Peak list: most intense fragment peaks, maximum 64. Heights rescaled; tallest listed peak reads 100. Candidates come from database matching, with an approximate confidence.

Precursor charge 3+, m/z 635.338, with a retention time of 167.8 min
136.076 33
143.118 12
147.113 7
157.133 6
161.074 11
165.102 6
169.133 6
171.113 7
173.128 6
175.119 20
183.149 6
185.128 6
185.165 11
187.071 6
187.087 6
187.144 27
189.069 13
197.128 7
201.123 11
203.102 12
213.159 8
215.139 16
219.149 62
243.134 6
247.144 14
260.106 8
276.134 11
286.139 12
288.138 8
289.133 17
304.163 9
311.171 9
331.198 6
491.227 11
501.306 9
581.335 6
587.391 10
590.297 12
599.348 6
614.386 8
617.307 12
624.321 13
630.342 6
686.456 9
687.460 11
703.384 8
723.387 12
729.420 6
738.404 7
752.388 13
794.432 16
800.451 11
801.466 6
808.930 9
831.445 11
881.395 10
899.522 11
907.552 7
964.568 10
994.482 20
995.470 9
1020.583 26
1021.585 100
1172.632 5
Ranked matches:
1) GMVLTTEC[+57.0215]IVADLPEKK (strong, 90%)
PTMs: carbamidomethylation on C8
Molecular formula: C82H142N20O27S2
Explained intensity: 14%
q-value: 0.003
Measured neutral mass: 1902.992 Da
Termini: one end was not made by the enzyme
Order not shown by the fragments: G1-M2, T5-E7, C8-I9, P14-K16
Ion assignments: 147.11 -> y1, 501.31 -> y4, 614.39 -> y5, 729.42 -> y6, 800.45 -> y7, 899.52 -> y8, 1172.63 -> y10, 752.39 -> y13²⁺, 808.93 -> y14²⁺, 189.07 -> b2, 288.14 -> b3, 161.07 -> a2

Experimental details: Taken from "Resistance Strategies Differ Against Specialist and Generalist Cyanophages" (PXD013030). Sample details: organism: Synechococcus; treatment: cyanophage infection. Proteins were subjected to digestion with trypsin. Mass spectrometer Q Exactive, fragmentation HCD.